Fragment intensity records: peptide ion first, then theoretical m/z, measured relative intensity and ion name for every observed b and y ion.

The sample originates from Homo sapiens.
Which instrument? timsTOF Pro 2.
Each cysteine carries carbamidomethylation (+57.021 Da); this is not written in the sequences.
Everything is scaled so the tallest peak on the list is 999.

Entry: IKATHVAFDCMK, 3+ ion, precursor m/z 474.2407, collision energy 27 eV
361.221	432	b7²⁺
414.271	307	b4
438.184	96	y3
504.225	346	y8²⁺
551.330	403	b5
553.211	317	y4
554.749	250	y9²⁺
572.284	826	b10²⁺
590.268	250	y10²⁺
654.315	826	y11²⁺
700.279	999	y5
771.316	384	y6
870.385	269	y7
1007.444	615	y8
1108.491	115	y9
1179.529	461	y10

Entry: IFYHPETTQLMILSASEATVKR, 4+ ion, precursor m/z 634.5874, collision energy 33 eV
303.214	380	y2
352.208	577	y6²⁺
395.725	366	y7²⁺
474.759	633	y9²⁺
503.330	816	y4
531.301	380	y10²⁺
559.269	661	b9²⁺
561.282	563	b4
574.367	915	y5
587.843	155	y11²⁺
615.811	563	b10²⁺
653.363	352	y12²⁺
703.410	492	y6
787.377	155	b6
790.442	746	y7
861.479	380	y8
888.425	338	b7
948.511	535	y9
1061.595	999	y10
1117.531	295	b9
1174.679	141	y11
1230.615	563	b10
1305.719	169	y12
1361.656	450	b11
1474.740	141	b12

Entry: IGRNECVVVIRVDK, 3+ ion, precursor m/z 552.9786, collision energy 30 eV
262.140	49	y2
285.653	330	b5²⁺
365.235	259	y6²⁺
365.669	544	b6²⁺
414.769	326	y7²⁺
415.203	303	b7²⁺
464.737	428	b8²⁺
514.271	357	b9²⁺
517.309	232	y4
570.299	281	b5
630.393	999	y5
648.864	227	b11²⁺
729.462	687	y6
730.330	339	b6
743.912	223	y12²⁺
755.912	152	b13²⁺
772.422	165	y13²⁺
828.530	606	y7
829.398	437	b7
927.599	174	y8
928.467	272	b8
1087.629	232	y9
1140.619	45	b10

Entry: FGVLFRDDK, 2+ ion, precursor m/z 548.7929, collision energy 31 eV
205.097	658	b2
262.140	416	y2
304.166	741	b3
377.167	225	y3
417.250	466	b4
533.268	383	y4
680.336	558	y5
720.419	233	b6
793.420	858	y6
835.446	400	b7
892.489	191	y7
949.510	999	y8
950.473	483	b8

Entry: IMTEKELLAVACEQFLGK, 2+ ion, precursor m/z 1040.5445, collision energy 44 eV
245.132	400	b2
317.218	461	y3
464.287	353	y4
475.222	722	b4
592.345	400	y5
603.317	538	b5
721.388	154	y6
732.360	738	b6
845.444	753	b7
952.456	692	y8
958.528	999	b8
1029.565	569	b9
1051.524	353	y9
1122.561	707	y10
1128.633	676	b10
1199.670	569	b11
1235.645	400	y11
1348.729	415	y12
1359.701	338	b12
1477.772	169	y13
1488.744	538	b13